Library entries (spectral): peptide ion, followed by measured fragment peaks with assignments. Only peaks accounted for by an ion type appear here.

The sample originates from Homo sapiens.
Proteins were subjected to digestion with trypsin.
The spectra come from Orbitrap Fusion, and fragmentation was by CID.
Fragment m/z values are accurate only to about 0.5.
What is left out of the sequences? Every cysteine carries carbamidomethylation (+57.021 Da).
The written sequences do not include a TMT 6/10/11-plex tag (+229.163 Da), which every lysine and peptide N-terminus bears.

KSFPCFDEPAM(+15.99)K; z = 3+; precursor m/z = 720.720
(822.57, 7) b3 M+1 / (821.39, 10) b3 / (735.69, 51) b8++ / (692.41, 9) y4 M+1 / (691.39, 28) y4 / (671.22, 100) b7++ / (376.37, 17) y1
Probability correct: 0.98

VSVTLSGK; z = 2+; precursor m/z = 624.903
(920.73, 100) y7 / (873.60, 9) b7 / (834.45, 5) y6 M+1 / (833.35, 23) y6 / (817.45, 5) b6 M+1 / (816.32, 15) b6 / (734.37, 73) y5 / (730.45, 4) b5 M+1
(729.36, 23) b5 / (716.44, 3) y5-H2O / (711.37, 11) b5-H2O / (701.46, 5) a5 / (633.35, 20) y4 / (616.14, 47) prec-H2O++ / (598.56, 12) b4-H2O / (521.42, 9) y3 M+1
(520.34, 53) y3 / (516.34, 4) b3 M+1 / (515.34, 30) b3 / (497.34, 10) b3-H2O / (487.35, 12) a3 / (434.30, 4) y2 M+1 / (433.32, 29) y2 / (416.30, 28) b2
(398.29, 5) b2-H2O / (388.27, 3) a2 / (376.32, 14) y1 / (329.26, 34) b1 / (301.31, 22) a1
Probability correct: 0.99

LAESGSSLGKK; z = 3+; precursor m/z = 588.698
(790.43, 12) y3 / (774.49, 9) b6 / (733.54, 11) y2 / (711.76, 100) y10++ / (694.88, 15) b10++ / (676.19, 34) y9++ / (630.53, 8) b4 / (611.69, 62) y8++
(582.98, 35) prec-H2O+++ / (568.09, 34) y7++ / (543.34, 21) b3 / (414.34, 10) b2 / (376.40, 22) y1 / (343.34, 22) b1
Probability correct: 0.99

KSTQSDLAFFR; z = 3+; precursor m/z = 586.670
(792.32, 8) b10++ / (718.93, 30) b9++ / (654.39, 14) y5 M+1 / (653.28, 31) y5 / (645.43, 50) b8++ / (609.90, 20) b7++ / (553.39, 100) b6++ / (523.27, 6) y4-NH3
(452.27, 8) b4++ or y3-NH3
Probability correct: 0.99

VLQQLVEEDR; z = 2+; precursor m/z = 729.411
(1284.45, 37) b9 M+1 / (1283.44, 88) b9 / (1129.23, 86) y9 / (1039.31, 52) b7 / (910.43, 100) b6 / (888.15, 36) y7 / (811.30, 60) b5 / (760.32, 30) y6
(720.21, 55) prec-H2O++ / (698.34, 87) b4 / (647.30, 32) y5 / (570.27, 53) b3 / (329.29, 44) b1 / (290.16, 30) y2
Probability correct: 0.99

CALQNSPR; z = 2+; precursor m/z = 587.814
(816.28, 11) b5 / (702.25, 25) b4 / (578.68, 100) prec-H2O++ / (574.28, 27) b3 / (473.35, 12) y4 / (461.35, 14) b2 / (390.16, 10) b1 / (255.12, 12) y2-NH3
Probability correct: 0.99